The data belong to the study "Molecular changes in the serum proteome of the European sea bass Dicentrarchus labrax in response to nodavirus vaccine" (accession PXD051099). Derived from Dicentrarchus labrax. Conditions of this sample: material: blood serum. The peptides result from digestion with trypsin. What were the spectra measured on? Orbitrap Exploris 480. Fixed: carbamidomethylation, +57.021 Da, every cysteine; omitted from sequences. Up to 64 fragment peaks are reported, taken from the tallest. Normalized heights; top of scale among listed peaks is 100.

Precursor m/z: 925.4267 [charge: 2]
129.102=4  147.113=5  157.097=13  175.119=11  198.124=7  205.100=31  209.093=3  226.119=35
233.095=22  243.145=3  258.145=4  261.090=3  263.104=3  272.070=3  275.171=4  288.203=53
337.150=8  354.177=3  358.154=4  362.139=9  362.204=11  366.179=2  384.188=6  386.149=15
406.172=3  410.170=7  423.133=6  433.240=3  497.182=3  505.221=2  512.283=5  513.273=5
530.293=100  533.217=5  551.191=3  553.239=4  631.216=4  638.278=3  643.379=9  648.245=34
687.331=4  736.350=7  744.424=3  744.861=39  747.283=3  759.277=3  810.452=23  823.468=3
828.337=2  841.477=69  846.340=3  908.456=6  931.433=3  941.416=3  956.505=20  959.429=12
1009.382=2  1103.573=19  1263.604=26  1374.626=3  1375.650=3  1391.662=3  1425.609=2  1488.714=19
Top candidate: TMEPQCFDPTLPASQK
Probability correct: 0.99
Formula: C79H124N20O27S2 | Calculated monoisotopic mass: 1848.8386 Da | Share of listed intensity explained: 74% | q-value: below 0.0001 | Order not shown by the fragments: T1-M2
Matched peaks: 129.10 [y1-H2O], 147.11 [y1], 198.12 [internal PQ-CO], 205.10 [a2], 226.12 [internal PQ], 233.10 [b2], 258.15 [y2-NH3], 261.09 [internal ME], 263.10 [internal FD], 275.17 [y2], 362.14 [b3], 362.20 [y3], 384.19 [internal PASQ], 386.15 [internal PQC], 423.13 [internal CFD], 433.24 [y4], 512.28 [y5-H2O], 530.29 [y5], 533.22 [internal PQCF], 551.19 [internal QCFD], 643.38 [y6], 648.25 [internal PQCFD], 687.33 [y12-H2O²⁺], 736.35 [y13-NH3²⁺], 744.42 [y7], 744.86 [y13²⁺], 747.28 [b6], 823.47 [y8-H2O], 841.48 [y8], 956.51 [y9], 1009.38 [b8], 1103.57 [y10], 1263.60 [y11], 1374.63 [y12-NH3], 1391.66 [y12], 1488.71 [y13]